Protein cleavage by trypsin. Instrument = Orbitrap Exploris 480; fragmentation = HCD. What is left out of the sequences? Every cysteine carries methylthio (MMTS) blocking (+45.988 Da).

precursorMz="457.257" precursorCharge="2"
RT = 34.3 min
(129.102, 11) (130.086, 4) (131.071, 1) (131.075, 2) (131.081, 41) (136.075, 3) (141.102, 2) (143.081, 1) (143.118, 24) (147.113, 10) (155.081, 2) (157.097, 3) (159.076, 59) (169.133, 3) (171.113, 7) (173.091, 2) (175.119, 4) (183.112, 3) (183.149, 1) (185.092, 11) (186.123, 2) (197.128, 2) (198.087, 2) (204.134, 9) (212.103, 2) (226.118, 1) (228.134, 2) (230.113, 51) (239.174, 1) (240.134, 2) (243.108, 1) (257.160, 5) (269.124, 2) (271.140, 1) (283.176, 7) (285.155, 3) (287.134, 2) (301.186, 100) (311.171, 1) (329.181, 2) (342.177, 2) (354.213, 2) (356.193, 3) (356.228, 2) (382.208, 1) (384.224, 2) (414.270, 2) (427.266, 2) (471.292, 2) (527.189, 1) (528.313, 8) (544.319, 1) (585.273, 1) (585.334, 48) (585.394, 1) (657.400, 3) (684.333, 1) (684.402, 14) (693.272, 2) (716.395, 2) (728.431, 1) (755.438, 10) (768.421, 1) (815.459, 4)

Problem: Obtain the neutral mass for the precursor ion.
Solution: 912.499 Da, obtained as 2 × (m/z − 1.00728).

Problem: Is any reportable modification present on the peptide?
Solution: Negative.

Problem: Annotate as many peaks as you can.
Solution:
- y1, 147.113
- y2, 204.134
- y3, 301.186
- y4, 414.270
- y5, 471.292
- y6, 528.313
- y7, 585.334
- y8, 684.402
- y9, 755.438
- b2, 159.076
- b3, 230.113
- b4, 329.181
- y1-18, 129.102
- y1-17, 130.086
- y2-18, 186.123
- y3-18, 283.176
- b3-18, 212.103
- b4-18, 311.171
- a2, 131.081
- int AA, 143.081
- int AV-28, 143.118
- int PG, 155.081
- int VG, 157.097
- int AV, 171.113
- int AVG, 228.134
- int VGGG, 271.140
- int AVGG, 285.155

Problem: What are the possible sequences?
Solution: SAAVGGGLPGK (99%)

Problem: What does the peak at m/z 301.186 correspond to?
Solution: The m/z 301.186 peak is y3, meaning the last 3 residues (PGK), charge 1+.

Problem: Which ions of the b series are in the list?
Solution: b2, b3 and b4.

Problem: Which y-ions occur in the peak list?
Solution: y1, y2, y3, y4, y5, y6, y7, y8 and y9.

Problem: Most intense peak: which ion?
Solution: m/z: 301.186 | Ion: y3 | Description: the last 3 residues (PGK), charge 1+